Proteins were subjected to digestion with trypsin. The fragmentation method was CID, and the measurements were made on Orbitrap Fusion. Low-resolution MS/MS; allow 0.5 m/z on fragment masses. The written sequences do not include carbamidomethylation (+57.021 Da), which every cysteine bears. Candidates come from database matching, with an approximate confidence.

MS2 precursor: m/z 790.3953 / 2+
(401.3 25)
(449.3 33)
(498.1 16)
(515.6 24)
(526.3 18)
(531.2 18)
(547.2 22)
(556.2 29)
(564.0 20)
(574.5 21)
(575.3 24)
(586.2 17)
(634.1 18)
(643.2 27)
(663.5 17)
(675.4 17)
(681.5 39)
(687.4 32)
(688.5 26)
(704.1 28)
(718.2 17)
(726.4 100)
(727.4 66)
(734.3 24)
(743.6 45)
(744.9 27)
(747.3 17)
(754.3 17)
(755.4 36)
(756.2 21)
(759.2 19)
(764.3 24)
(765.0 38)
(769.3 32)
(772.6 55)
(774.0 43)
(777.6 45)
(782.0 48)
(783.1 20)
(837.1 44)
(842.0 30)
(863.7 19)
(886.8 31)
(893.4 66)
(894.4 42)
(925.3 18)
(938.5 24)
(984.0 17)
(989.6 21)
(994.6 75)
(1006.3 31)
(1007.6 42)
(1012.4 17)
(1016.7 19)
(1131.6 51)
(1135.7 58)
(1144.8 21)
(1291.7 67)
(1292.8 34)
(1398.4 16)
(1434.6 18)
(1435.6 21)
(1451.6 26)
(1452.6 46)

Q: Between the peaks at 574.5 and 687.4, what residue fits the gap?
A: The gap equals 112.9 and corresponds to leucine or isoleucine (L/I), which has a residue mass of 113.1.

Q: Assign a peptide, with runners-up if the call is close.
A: KCGVELSEIDSSGAK (confidence 99%)

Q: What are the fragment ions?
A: 449.3 -> y5, 893.4 -> y9, 1006.3 -> y10, 1135.7 -> y11, 1291.7 -> y13, 1451.6 -> y14, 726.4 -> y14^2+, 574.5 -> b5, 687.4 -> b6, 1016.7 -> b9, 1131.6 -> b10, 547.2 -> y6-NH3, 1434.6 -> y14-NH3, 556.2 -> b5-H2O, 894.4 -> y9 isotope, 1292.8 -> y13 isotope

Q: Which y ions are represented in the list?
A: y5, y9, y10, y11, y13 and y14.